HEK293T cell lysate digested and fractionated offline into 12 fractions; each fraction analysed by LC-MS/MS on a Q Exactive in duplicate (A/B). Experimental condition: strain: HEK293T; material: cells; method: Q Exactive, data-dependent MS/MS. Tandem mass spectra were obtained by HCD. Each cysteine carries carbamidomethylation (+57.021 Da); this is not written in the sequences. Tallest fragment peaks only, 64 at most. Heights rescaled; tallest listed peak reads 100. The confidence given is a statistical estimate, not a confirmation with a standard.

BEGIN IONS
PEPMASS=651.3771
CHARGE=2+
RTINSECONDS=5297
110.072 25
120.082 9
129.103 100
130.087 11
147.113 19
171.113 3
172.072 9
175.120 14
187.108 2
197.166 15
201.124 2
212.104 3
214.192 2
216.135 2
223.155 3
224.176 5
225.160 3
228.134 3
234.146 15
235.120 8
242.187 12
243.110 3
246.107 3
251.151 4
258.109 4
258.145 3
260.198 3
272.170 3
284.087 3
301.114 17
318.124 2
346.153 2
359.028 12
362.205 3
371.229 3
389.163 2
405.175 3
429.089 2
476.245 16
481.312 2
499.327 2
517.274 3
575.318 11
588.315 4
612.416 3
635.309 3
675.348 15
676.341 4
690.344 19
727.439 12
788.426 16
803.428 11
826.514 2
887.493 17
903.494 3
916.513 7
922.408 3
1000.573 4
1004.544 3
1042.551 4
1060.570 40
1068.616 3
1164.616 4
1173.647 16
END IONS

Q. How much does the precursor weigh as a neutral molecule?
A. Applying (m/z − 1.00728) × 2 yields 1300.740 Da.

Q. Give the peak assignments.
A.
mz,ion
147.113,y1
234.146,y2
362.205,y3
476.245,y4
575.318,y5
690.344,y6
803.428,y7
916.513,y8
1060.570,y10
1173.647,y11
242.187,b2
499.327,b5
612.416,b6
727.439,b7
826.514,b8
1068.616,b10
129.103,y1-18
130.087,y1-17
216.135,y2-18
1042.551,y10-18
224.176,b2-18
225.160,b2-17
481.312,b5-18
214.192,a2
258.145,IGS internal
371.229,IGSL internal

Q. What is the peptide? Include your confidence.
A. KIGSLIDVNQSK
Match confidence: very high, 99%

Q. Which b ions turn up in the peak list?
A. b2, b5, b6, b7, b8 and b10.

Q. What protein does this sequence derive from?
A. Protein mago nashi homolog 2 (MAGOHB, Q96A72), residues 105 to 116 (other genes whose proteins hold it: 1).

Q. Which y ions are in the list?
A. y1, y2, y3, y4, y5, y6, y7, y8, y10 and y11.